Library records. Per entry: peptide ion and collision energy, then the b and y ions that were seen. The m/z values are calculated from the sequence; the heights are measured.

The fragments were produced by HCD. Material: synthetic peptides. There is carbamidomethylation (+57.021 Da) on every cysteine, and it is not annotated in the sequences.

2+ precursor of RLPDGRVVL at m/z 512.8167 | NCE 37
[132.102]=0.313 <y1>
[231.170]=0.090 <y2>
[270.192]=0.209 <b2>
[330.239]=0.030 <y3>
[348.201]=0.537 <b6^2+>
[378.224]=0.104 <y7^2+>
[397.735]=0.090 <b7^2+>
[447.269]=0.060 <b8^2+>
[482.272]=0.791 <b4>
[539.294]=0.075 <b5>
[543.361]=1.000 <y5>
[658.388]=0.090 <y6>
[755.441]=0.642 <y7>
[868.525]=0.209 <y8>

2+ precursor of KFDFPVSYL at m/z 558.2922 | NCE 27
[132.102]=0.560 <y1>
[295.165]=0.610 <y2>
[318.163]=0.120 <b5^2+>
[382.197]=0.130 <y3>
[391.198]=0.040 <b3>
[411.213]=0.090 <b7^2+>
[538.266]=0.340 <b4>
[578.318]=0.210 <y5>
[635.319]=0.080 <b5>
[725.387]=0.020 <y6>
[734.387]=0.630 <b6>
[821.419]=1.000 <b7>
[984.483]=0.750 <b8>

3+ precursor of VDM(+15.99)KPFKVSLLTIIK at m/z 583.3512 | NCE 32
[147.113]=0.600 <y1>
[187.144]=0.050 <y3^2+>
[215.103]=0.325 <b2>
[260.197]=0.387 <y2>
[362.138]=0.162 <b3>
[373.281]=0.100 <y3>
[431.728]=0.200 <b7^2+>
[443.802]=0.025 <y8^2+>
[474.329]=0.250 <y4>
[481.262]=0.225 <b8^2+>
[490.233]=0.062 <b4>
[507.850]=0.088 <y9^2+>
[524.778]=0.050 <b9^2+>
[581.320]=0.075 <b10^2+>
[587.413]=0.375 <y5>
[629.910]=0.513 <y11^2+>
[637.862]=0.112 <b11^2+>
[688.386]=0.175 <b12^2+>
[693.958]=0.225 <y12^2+>
[700.497]=0.275 <y6>
[734.354]=0.088 <b6>
[744.928]=0.075 <b13^2+>
[767.475]=0.312 <y13^2+>
[787.529]=1.000 <y7>
[801.470]=0.012 <b14^2+>
[824.989]=0.700 <y14^2+>
[862.449]=0.188 <b7>
[886.597]=0.363 <y8>
[961.518]=0.038 <b8>
[1014.692]=0.075 <y9>
[1258.813]=0.137 <y11>
[1274.718]=0.012 <b11>
[1375.765]=0.012 <b12>

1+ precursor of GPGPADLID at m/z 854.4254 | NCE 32
[155.081]=0.380 <b2>
[380.193]=0.940 <b5>
[495.220]=0.900 <b6>
[608.304]=1.000 <b7>
[643.330]=0.420 <y6>
[721.388]=0.520 <b8>
[797.404]=0.260 <y8>

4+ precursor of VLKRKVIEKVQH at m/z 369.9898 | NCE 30
[156.077]=0.680 <y1>
[192.106]=0.020 <y3^2+>
[213.160]=0.040 <b2>
[256.153]=0.020 <y4^2+>
[284.135]=0.090 <y2>
[313.229]=0.150 <b5^2+>
[320.674]=0.020 <y5^2+>
[362.763]=0.030 <b6^2+>
[377.216]=0.050 <y6^2+>
[383.204]=0.180 <y3>
[419.305]=0.040 <b7^2+>
[422.266]=0.510 <y10^3+>
[459.961]=1.000 <y11^3+>
[483.827]=0.040 <b8^2+>
[511.299]=0.160 <y4>
[547.874]=0.120 <b9^2+>
[568.849]=0.030 <y9^2+>
[625.451]=0.120 <b5>
[632.896]=0.080 <y10^2+>
[640.341]=0.170 <y5>
[753.425]=0.050 <y6>

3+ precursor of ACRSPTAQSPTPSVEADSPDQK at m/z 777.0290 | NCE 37
[147.113]=0.130 <y1>
[232.075]=0.070 <b2>
[275.171]=0.560 <y2>
[286.634]=0.030 <b5^2+>
[337.158]=0.120 <b6^2+>
[372.677]=0.090 <b7^2+>
[388.176]=0.250 <b3>
[390.198]=0.130 <y3>
[436.706]=0.120 <b8^2+>
[445.199]=0.020 <y8^2+>
[475.208]=0.240 <b4>
[480.222]=0.130 <b9^2+>
[487.251]=1.000 <y4>
[528.748]=0.070 <b10^2+>
[572.261]=0.030 <b5>
[574.283]=0.980 <y5>
[579.272]=0.050 <b11^2+>
[586.775]=0.290 <y11^2+>
[637.299]=0.020 <y12^2+>
[671.314]=0.060 <b13^2+>
[673.309]=0.450 <b6>
[689.310]=0.350 <y6>
[729.341]=0.030 <y14^2+>
[744.346]=0.610 <b7>
[760.347]=0.560 <y7>
[872.404]=0.780 <b8>
[889.390]=0.550 <y8>
[959.436]=0.870 <b9>
[971.455]=0.030 <y19^2+>
[988.458]=0.290 <y9>
[1056.489]=0.030 <b10>
[1075.490]=0.330 <y10>
[1129.521]=0.530 <y21^2+>
[1157.537]=0.340 <b11>
[1172.543]=0.690 <y11>
[1273.591]=0.070 <y12>
[1370.643]=0.120 <y13>
[1457.675]=0.040 <y14>

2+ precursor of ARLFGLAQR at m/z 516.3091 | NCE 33
[175.119]=0.890 <y1>
[228.146]=0.270 <b2>
[303.178]=0.110 <y2>
[329.705]=0.020 <b6^2+>
[341.230]=0.060 <b3>
[365.224]=0.020 <b7^2+>
[374.215]=0.140 <y3>
[480.791]=0.070 <y8^2+>
[487.299]=0.130 <y4>
[488.298]=0.120 <b4>
[544.320]=0.670 <y5>
[545.319]=0.290 <b5>
[658.404]=0.450 <b6>
[691.389]=0.890 <y6>
[729.441]=0.570 <b7>
[804.473]=1.000 <y7>
[857.499]=0.450 <b8>

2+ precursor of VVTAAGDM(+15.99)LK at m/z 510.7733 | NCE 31
[147.113]=0.070 <y1>
[199.144]=0.490 <b2>
[260.197]=0.020 <y2>
[300.192]=0.100 <b3>
[325.663]=0.020 <y6^2+>
[361.181]=0.010 <y7^2+>
[371.229]=0.020 <b4>
[407.232]=0.060 <y3>
[411.705]=0.060 <y8^2+>
[442.266]=0.020 <b5>
[522.259]=0.020 <y4>
[579.281]=0.240 <y5>
[650.318]=0.500 <y6>
[721.355]=0.270 <y7>
[822.403]=1.000 <y8>
[921.471]=0.050 <y9>

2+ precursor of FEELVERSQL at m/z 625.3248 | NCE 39
[132.102]=0.040 <y1>
[260.160]=0.020 <y2>
[277.118]=1.000 <b2>
[347.193]=0.030 <y3>
[406.161]=0.340 <b3>
[487.269]=0.020 <y8^2+>
[503.294]=0.270 <y4>
[519.245]=0.140 <b4>
[618.313]=0.140 <b5>
[632.336]=0.550 <y5>
[731.405]=0.870 <y6>
[844.489]=0.500 <y7>
[903.457]=0.020 <b7>
[973.531]=0.620 <y8>
[990.489]=0.020 <b8>
[1102.574]=0.140 <y9>